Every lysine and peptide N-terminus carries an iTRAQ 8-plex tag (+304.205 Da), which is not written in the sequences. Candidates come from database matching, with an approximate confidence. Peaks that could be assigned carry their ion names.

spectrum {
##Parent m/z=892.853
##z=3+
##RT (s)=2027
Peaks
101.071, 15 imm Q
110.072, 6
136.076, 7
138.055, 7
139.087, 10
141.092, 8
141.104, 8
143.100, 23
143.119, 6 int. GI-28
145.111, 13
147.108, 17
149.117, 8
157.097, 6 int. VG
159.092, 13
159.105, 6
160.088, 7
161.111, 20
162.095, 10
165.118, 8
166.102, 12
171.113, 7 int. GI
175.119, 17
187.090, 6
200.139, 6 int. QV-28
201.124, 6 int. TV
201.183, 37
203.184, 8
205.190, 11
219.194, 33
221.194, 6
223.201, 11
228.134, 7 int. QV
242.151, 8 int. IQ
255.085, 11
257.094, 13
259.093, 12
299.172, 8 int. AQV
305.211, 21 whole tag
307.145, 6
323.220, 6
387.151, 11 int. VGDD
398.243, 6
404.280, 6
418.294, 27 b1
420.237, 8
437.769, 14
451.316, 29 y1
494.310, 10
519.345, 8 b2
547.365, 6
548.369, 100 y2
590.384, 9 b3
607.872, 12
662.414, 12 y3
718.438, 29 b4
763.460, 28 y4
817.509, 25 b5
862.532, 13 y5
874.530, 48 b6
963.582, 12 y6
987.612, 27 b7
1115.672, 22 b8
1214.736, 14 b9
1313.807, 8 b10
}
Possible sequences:
1. LTAQVGIQVVGDDLTVTNPK, high
Elemental formula: C104[13C]14H202N30[15N]2O37 | Theoretical neutral mass: 2675.5319 Da | Share of listed intensity explained: 54% | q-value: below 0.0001 | Measured neutral mass: 2675.537 Da | Residues whose order the peaks leave open: G11-L14

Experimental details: In terms of species, the sample is from Acanthochromis polyacanthus. Experimental condition: material: whole brain; time: juvenile, 5 weeks old; extract: protein, tryptic peptides, SCX fractionated; mixed channels: control and elevated CO2 (short-term, long-term, inter-generational) for sensitive and tolerant parental phenotypes. Protease used: trypsin. Note that the instrument was Q Exactive HF.